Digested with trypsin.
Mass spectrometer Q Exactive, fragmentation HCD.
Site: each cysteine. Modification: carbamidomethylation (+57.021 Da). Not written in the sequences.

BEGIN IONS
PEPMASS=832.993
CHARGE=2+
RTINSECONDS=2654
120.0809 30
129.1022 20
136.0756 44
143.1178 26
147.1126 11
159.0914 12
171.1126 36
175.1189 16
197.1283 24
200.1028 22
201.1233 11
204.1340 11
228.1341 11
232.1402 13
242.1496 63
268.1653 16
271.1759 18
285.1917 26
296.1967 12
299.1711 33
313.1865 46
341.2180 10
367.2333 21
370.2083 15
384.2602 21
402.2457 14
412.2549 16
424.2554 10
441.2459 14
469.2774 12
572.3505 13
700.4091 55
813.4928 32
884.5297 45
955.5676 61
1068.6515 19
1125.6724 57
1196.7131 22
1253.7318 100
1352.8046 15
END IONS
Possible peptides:
1) LGAAVGAGLAAIGAGIGIGR, probability 99%
Modifications: none | Chemical formula: C73H129N23O21 | Calculated mass: 1663.9733 Da | Intensity explained: 74% | Bond coverage: 15 of 19 | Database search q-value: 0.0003
Peaks accounted for: 143.1178 a2 | 171.1126 b2 | 175.1189 y1 | 200.1028 GAA internal | 228.1341 AVG internal | 232.1402 y2 | 242.1496 b3 | 285.1917 a4 | 299.1711 GAAV internal | 313.1865 b4 | 341.2180 GIGI internal | 384.2602 a5 | 402.2457 y4 | 412.2549 b5 | 469.2774 b6 | 572.3505 y6 | 700.4091 y8 | 813.4928 y9 | 884.5297 y10 | 955.5676 y11 | 1068.6515 y12 | 1125.6724 y13 | 1196.7131 y14 | 1253.7318 y15 | 1352.8046 y16